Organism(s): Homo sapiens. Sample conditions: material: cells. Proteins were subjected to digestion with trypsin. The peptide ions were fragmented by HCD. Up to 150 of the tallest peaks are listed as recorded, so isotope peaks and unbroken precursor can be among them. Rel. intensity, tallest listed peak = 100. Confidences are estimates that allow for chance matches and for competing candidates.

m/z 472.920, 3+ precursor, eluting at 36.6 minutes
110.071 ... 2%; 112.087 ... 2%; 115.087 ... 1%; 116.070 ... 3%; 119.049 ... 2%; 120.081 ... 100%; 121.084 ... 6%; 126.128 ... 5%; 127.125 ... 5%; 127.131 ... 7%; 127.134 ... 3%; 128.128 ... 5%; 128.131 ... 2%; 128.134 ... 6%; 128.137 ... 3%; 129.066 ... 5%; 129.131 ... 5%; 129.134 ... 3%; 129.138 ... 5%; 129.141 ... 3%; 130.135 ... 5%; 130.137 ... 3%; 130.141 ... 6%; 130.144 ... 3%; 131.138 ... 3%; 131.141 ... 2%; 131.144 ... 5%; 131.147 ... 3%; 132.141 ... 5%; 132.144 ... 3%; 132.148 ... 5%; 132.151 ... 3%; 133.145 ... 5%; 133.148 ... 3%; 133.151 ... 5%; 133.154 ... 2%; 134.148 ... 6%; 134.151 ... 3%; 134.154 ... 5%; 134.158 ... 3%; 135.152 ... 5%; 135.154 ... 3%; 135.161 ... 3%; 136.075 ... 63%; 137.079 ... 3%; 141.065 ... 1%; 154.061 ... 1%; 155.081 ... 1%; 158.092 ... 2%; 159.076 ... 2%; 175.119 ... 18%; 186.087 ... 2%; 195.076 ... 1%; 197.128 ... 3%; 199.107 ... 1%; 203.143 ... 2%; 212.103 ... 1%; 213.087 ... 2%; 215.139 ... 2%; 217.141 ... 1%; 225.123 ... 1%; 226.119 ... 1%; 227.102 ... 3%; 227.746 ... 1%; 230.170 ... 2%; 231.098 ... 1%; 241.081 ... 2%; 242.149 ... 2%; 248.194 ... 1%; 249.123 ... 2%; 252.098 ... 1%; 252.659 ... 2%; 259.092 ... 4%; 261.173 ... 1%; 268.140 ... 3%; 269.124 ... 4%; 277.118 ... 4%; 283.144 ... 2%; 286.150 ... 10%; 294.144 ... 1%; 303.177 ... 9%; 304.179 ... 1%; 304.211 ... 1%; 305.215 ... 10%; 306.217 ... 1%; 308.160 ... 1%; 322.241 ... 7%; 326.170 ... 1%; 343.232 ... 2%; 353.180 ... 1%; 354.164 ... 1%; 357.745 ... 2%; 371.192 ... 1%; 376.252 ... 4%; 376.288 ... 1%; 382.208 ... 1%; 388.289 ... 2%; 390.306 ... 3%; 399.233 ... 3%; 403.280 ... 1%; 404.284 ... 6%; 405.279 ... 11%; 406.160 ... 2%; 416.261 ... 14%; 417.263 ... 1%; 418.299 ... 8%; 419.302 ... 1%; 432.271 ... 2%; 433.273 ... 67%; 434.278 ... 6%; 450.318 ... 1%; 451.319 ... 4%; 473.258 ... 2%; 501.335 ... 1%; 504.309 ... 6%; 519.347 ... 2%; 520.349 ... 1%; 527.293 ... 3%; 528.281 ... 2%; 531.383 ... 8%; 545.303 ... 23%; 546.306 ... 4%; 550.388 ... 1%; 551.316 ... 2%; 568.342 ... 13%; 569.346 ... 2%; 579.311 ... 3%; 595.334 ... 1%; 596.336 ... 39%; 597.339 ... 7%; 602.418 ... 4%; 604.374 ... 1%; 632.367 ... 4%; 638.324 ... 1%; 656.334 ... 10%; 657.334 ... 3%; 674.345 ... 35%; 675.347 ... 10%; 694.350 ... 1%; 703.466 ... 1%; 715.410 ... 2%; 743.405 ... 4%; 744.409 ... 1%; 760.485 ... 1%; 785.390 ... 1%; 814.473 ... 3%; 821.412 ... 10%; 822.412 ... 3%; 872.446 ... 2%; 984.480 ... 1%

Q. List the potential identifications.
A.
* (+304.21)-QYFEEIQR | firm

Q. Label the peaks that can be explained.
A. 112.087 (R-NH3 immonium); 120.081 (F immonium); 121.084 (F immonium+i); 126.128 (reporter ion); 127.125 (reporter ion); 127.131 (reporter ion); 127.134 (reporter ion); 128.128 (reporter ion); 128.131 (reporter ion); 128.134 (reporter ion); 128.137 (reporter ion); 129.131 (reporter ion); 129.134 (reporter ion); 129.138 (reporter ion); 129.141 (reporter ion); 130.135 (reporter ion); 130.137 (reporter ion); 130.141 (reporter ion); 130.144 (reporter ion); 131.138 (reporter ion); 131.141 (reporter ion); 131.144 (reporter ion); 131.147 (reporter ion); 132.141 (reporter ion); 132.144 (reporter ion); 132.148 (reporter ion); 132.151 (reporter ion); 133.145 (reporter ion); 133.148 (reporter ion); 133.151 (reporter ion); 133.154 (reporter ion); 134.148 (reporter ion); 134.151 (reporter ion); 134.154 (reporter ion); 134.158 (reporter ion); 135.152 (reporter ion); 135.154 (reporter ion); 135.161 (reporter ion); 136.075 (Y immonium); 137.079 (Y immonium+i); 158.092 (y1-NH3); 175.119 (y1); 231.098 (EE-CO internal); 241.081 (EE-H2O internal); 242.149 (IQ internal); 249.123 (FE-CO internal); 259.092 (EE internal); 277.118 (FE internal); 286.150 (y2-NH3); 303.177 (y2); 304.179 (y2+i); 305.215 (whole tag); 306.217 (whole tag+i); 353.180 (EIQ-H2O internal); 371.192 (EIQ internal); 399.233 (y3-NH3); 405.279 (a1); 406.160 (FEE internal); 416.261 (y3); 417.263 (y3+i); 433.273 (b1); 434.278 (b1+i); 527.293 (y4-H2O); 528.281 (y4-NH3); 545.303 (y4); 546.306 (y4+i); 568.342 (a2); 569.346 (a2+i); 579.311 (b2-NH3); 596.336 (b2); 597.339 (b2+i); 656.334 (y5-H2O); 657.334 (y5-H2O+i); 674.345 (y5); 675.347 (y5+i); 715.410 (a3); 743.405 (b3); 744.409 (b3+i); 821.412 (y6); 822.412 (y6+i); 872.446 (b4); 984.480 (y7)

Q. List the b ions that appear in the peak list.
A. b1, b2, b3 and b4.

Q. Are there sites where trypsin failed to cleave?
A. There are none.

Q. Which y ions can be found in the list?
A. y1, y2, y3, y4, y5, y6 and y7.